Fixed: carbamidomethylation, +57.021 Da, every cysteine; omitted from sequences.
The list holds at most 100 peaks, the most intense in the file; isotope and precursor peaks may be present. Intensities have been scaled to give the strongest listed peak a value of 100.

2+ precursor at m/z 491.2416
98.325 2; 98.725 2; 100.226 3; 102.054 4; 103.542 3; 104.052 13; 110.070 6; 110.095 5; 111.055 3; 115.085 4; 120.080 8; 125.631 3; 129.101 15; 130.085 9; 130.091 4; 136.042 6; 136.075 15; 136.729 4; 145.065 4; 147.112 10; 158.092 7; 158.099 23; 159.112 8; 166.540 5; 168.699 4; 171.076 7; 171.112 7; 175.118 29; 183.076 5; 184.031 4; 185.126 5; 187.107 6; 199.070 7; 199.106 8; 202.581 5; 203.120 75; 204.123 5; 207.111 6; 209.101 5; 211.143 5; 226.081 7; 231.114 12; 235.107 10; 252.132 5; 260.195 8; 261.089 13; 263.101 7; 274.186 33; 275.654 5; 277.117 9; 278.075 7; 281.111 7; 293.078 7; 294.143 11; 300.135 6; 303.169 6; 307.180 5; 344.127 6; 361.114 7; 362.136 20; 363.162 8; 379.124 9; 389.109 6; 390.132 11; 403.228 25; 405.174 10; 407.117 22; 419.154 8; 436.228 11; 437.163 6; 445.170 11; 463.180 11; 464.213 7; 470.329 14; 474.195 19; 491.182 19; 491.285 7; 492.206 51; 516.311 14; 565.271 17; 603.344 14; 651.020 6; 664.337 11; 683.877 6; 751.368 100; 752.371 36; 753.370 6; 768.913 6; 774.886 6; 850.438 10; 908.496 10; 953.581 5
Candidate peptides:
  MVSVEFNR | confident, 99%
Modifications: none
Chemical formula: C42H68N12O13S
Calculated monoisotopic mass: 980.4750 Da
Share of listed intensity explained: 34%
Backbone bonds with an ion: 6 of 7
Source protein: RNA helicase (Fjoh_2402, A5FH88)
Protein positions: 420-427
Order not fixed by the main ion series: F6-N7
Explained peaks: 102.05 is imm. E, 104.05 is imm. M, 120.08 is imm. F, 158.09 is y1-NH3, 175.12 is y1, 203.12 is a2, 204.12 is a2 iso1, 231.11 is b2, 300.14 is b3-H2O, 436.23 is y3, 565.27 is y4, 664.34 is y5, 751.37 is y6, 752.37 is y6 iso1, 753.37 is y6 iso2, 850.44 is y7

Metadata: The sample comes from Flavobacterium johnsoniae UW101. Sample details: strain: UW101; material: soluble fraction; extract: SDS-PAGE gel bands, trypsin digest. Protease used: trypsin. These spectra were measured on Orbitrap Fusion Lumos.